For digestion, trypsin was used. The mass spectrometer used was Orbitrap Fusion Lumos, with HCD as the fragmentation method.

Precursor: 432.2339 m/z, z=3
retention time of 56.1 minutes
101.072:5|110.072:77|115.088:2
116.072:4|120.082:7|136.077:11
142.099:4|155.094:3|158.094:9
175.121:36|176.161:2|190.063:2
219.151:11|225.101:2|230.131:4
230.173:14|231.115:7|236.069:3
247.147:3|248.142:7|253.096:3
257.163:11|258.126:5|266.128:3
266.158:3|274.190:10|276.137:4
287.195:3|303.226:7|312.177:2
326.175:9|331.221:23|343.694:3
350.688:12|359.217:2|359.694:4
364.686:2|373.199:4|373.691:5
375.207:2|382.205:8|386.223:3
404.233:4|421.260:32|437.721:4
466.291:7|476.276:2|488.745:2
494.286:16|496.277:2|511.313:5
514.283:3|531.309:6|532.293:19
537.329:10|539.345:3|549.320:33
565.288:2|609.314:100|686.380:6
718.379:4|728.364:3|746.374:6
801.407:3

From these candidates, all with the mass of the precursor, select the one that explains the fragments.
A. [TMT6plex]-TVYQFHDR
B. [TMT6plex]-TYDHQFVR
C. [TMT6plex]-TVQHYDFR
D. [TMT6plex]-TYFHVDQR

B
Matched ions (b and y): 2 for A, 13 for B, 2 for C and 4 for D.

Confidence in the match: 99%
Fragment matches:
Q immonium	101.072
H immonium	110.072
F immonium	120.082
Y immonium	136.077
y1-NH3	158.094
y1	175.121
int(FV-CO)	219.151
int(DH-CO)	225.101
cleaved tag	230.173
int(FV)	247.147
int(QF-CO)	248.142
int(DH)	253.096
y2-NH3	257.163
int(HQ)	266.128
y2	274.190
int(QF)	276.137
a1	303.226
b1	331.221
y5(2+)	343.694
b4-H2O(2+)	364.686
b4(2+)	373.691
int(QFV)	375.207
y3-NH3	404.233
y3	421.260
b5(2+)	437.721
a2	466.291
b2-H2O	476.276
b2	494.286
y4-H2O	531.309
y4-NH3	532.293
y4	549.320
b3	609.314
y5	686.380
a4	718.379
b4-H2O	728.364
b4	746.374
y6	801.407